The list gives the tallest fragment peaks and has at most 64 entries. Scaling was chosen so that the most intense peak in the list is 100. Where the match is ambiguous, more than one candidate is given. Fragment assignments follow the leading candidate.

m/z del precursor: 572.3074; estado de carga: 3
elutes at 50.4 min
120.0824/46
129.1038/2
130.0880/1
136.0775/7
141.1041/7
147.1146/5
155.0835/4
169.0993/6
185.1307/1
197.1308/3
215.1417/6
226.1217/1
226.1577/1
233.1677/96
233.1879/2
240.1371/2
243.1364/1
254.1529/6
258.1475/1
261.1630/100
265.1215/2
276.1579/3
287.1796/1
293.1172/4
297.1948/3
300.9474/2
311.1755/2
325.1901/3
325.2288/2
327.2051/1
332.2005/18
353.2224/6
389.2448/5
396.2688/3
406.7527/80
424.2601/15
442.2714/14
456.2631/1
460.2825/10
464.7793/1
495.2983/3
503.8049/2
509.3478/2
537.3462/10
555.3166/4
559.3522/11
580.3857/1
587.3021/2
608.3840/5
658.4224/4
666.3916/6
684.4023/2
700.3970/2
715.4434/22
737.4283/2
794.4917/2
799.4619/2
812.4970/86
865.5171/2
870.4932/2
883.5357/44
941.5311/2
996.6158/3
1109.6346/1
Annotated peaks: 147.1146 y1 +K; 456.2631 y4 +TAH; 587.3021 y5 +M; 700.3970 y6 +L; 799.4619 y7 +V; 870.4932 y8 +A; 941.5311 y9 +A; 1109.6346 y11 +PA; 555.3166 y11²⁺; 243.1364 b2 +EI; 129.1038 y1-H2O; 130.0880 y1-NH3; 215.1417 a2; 136.0775 Imm-Y
Candidates:
1. EIYEAPAAAVLMTAHK (highly likely)
PTMs: none
Formula: C77H123N19O23S
Calculated monoisotopic mass: 1713.8760 Da
Intensity explained: 6%
Backbone bonds with an ion: 9 of 15
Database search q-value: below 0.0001
Source protein: Argininosuccinate synthase (argG, A0A9Q3XSK1)
Protein positions: 269-284
Taxon: Leuconostoc gasicomitatum
Observed mass: 1713.900 Da
Order taken from the database: E1-I2, Y3-A5, P6-A7, T13-H15
Further peaks fit a co-eluting peptide: FLAPGVVAIEK/2 at m/z 572.35, with 261.1630 b2; 276.1579 y2; 332.2005 b3; 389.2448 y3; 460.2825 y4; 559.3522 y5; 658.4224 y6; 715.4434 y7; 812.4970 y8; 883.5357 y9; 996.6158 y10

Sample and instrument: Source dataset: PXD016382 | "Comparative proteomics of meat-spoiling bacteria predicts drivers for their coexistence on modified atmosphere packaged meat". The proteins had been digested by trypsin. Acquisition: HCD on Q Exactive HF-X.